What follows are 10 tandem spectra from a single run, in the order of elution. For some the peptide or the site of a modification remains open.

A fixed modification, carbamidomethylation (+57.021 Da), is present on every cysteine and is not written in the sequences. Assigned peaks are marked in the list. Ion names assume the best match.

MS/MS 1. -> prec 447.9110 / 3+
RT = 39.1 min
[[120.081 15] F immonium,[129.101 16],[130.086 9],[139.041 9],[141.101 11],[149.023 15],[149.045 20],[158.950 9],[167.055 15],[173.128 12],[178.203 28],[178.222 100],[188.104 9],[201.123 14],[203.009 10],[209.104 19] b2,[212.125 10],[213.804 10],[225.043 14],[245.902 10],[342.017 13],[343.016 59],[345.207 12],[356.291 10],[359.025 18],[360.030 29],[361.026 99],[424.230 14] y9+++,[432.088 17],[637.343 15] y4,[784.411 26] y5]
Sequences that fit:
#1 AHVLHFGK(+114.04)YR | 0.90
Elemental formula: C62H92N20O14 | Calculated monoisotopic mass: 1340.7102 Da | Protein match: Mini-chromosome maintenance complex-binding protein (MCMBP, Q9BTE3) | Location: 94-103 | Species: Homo sapiens | Observed mass: 1340.711 Da

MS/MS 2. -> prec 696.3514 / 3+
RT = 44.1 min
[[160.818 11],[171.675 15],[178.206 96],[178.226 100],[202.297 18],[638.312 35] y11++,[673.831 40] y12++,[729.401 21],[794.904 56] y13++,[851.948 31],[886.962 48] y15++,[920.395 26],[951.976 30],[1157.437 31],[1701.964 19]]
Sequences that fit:
#1 NAEAIK(+114.04)AGGQINHDLHER | 0.60
#2 something else | 0.40
Observed mass: 2086.032 Da

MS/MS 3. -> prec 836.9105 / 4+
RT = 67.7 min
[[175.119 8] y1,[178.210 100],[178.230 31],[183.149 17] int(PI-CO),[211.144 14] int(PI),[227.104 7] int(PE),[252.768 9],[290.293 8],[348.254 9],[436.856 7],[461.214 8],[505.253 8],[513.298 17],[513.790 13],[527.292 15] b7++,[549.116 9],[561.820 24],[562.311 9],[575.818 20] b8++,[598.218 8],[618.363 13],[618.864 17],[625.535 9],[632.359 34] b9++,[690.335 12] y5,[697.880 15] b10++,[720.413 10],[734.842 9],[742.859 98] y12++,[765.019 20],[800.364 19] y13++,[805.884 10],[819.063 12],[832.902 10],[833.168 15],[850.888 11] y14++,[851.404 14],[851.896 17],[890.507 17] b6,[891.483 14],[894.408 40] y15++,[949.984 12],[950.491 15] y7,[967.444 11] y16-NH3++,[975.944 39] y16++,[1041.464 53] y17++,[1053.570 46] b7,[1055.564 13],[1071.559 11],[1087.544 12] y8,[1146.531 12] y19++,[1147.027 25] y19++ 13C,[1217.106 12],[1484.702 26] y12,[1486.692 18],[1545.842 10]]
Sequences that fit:
#1 KK(+114.04)YKVEYPIMYSTDPENGHIFNCIQR | 0.35
#2 K(+114.04)KYKVEYPIMYSTDPENGHIFNCIQR | 0.35
#3 KKYK(+114.04)VEYPIMYSTDPENGHIFNCIQR | 0.25
The site of the modification is ambiguous.
Protein match: Glutathione S-transferase 3, mitochondrial (MGST3, O14880) | Location: 34-59 | Species: Homo sapiens | Observed mass: 3343.613 Da

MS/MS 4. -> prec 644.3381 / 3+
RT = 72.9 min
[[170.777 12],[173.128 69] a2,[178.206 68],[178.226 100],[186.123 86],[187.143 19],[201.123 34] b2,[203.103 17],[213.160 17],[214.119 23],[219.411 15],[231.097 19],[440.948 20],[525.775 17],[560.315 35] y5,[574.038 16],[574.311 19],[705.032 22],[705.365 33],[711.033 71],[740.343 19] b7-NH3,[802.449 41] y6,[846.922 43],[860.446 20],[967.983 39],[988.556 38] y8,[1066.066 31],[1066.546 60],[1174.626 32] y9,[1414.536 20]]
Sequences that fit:
#1 SLENAIEWSVK(+114.04)SGQIR | 0.90
Elemental formula: C83H135N25O28 | Calculated monoisotopic mass: 1929.9908 Da | Protein match: Protein phosphatase methylesterase 1 (PPME1, Q9Y570) | Location: 207-222 | Species: Homo sapiens | Observed mass: 1929.992 Da

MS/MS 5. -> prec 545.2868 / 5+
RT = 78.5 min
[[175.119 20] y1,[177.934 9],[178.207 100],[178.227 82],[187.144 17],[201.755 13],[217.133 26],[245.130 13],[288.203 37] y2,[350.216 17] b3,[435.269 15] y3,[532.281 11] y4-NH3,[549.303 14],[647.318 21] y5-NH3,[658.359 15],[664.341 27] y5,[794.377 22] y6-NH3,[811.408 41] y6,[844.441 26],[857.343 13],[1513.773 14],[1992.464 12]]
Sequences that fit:
#1 VLHAAASAGEHEK(+114.04)VVQGLFDNFLR | 0.90
Elemental formula: C121H188N36O36 | Calculated monoisotopic mass: 2721.3987 Da | Protein match: Chromosome transmission fidelity protein 18 homolog (CHTF18, Q8WVB6) | Location: 635-658 | Species: Homo sapiens | Observed mass: 2721.398 Da

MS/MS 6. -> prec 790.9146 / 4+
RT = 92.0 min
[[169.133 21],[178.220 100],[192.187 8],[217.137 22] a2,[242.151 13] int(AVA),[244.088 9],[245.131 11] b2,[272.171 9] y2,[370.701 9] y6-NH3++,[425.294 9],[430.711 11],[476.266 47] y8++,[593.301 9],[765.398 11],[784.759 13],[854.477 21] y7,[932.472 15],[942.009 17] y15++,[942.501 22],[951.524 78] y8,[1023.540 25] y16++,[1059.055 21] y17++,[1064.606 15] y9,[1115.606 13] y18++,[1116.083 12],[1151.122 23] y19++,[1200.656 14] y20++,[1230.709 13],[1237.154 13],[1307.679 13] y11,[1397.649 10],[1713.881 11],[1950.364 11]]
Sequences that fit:
#1 LMNETTAVALAYGIYK(+114.04)QDLPPLDEKPR | 0.90
Elemental formula: C141H226N36O44S | Calculated monoisotopic mass: 3159.6274 Da | Protein match: Heat shock 70 kDa protein 4L (HSPA4L, O95757) | Location: 170-196 | Species: Homo sapiens | Observed mass: 3159.629 Da

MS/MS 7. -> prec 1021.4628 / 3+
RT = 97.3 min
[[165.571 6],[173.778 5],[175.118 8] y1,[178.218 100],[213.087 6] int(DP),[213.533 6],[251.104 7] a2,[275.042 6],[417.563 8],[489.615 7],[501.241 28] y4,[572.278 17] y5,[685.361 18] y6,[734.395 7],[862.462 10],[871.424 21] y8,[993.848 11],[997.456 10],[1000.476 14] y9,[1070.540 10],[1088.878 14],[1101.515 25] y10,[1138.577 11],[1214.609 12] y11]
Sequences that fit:
#1 DYPSK(+114.04)MEYFFDPDVLTEGELAPNDR | 0.90
Elemental formula: C136H196N32O47S | Calculated monoisotopic mass: 3061.3651 Da | Protein match: Terminal uridylyltransferase 7 (TUT7, Q5VYS8) | Location: 1321-1345 | Species: Homo sapiens | Observed mass: 3061.367 Da

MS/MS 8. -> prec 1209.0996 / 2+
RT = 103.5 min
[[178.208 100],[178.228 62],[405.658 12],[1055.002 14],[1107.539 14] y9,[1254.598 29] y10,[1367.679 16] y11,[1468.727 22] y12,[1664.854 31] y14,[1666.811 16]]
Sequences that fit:
#1 (-17.03)-QVEGK(+114.04)NPVTIFSLATNEMWR | 0.90
Elemental formula: C107H165N29O33S | Calculated monoisotopic mass: 2416.1845 Da | Protein match: Single-stranded DNA-binding protein, mitochondrial (SSBP1, Q04837) | Location: 47-66 | Species: Homo sapiens | Observed mass: 2416.185 Da

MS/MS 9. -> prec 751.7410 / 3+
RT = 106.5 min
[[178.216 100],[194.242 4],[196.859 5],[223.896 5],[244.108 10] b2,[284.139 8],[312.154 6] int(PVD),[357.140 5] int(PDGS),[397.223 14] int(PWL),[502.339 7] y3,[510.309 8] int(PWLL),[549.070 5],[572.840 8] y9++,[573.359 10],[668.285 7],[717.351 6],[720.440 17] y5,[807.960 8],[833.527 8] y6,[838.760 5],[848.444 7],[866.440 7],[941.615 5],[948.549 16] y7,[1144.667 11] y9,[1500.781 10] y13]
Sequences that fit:
#1 GWPWLLPDGSPVDIFAK(+114.04)IK | 0.85
#2 something else | 0.15
Elemental formula: C109H161N25O27 | Calculated monoisotopic mass: 2252.1994 Da | Protein match: Parafibromin (CDC73, Q6P1J9) | Location: 456-474 | Species: Homo sapiens | Observed mass: 2252.201 Da

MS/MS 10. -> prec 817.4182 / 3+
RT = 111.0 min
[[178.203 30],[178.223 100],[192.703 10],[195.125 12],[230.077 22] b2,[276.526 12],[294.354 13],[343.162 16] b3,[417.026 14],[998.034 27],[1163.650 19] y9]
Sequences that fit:
#1 NDLNPMFLDQVAK(+114.04)FIIDNTK | 0.55
#2 something else | 0.45
Observed mass: 2449.233 Da

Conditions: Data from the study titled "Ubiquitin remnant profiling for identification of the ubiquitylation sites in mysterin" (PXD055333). Taxonomy: Homo sapiens. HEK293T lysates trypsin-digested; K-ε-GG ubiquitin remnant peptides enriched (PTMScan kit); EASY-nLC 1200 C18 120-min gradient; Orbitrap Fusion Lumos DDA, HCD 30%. Digestion protease: trypsin. The mass spectrometer used was Orbitrap Fusion Lumos, with HCD as the fragmentation method.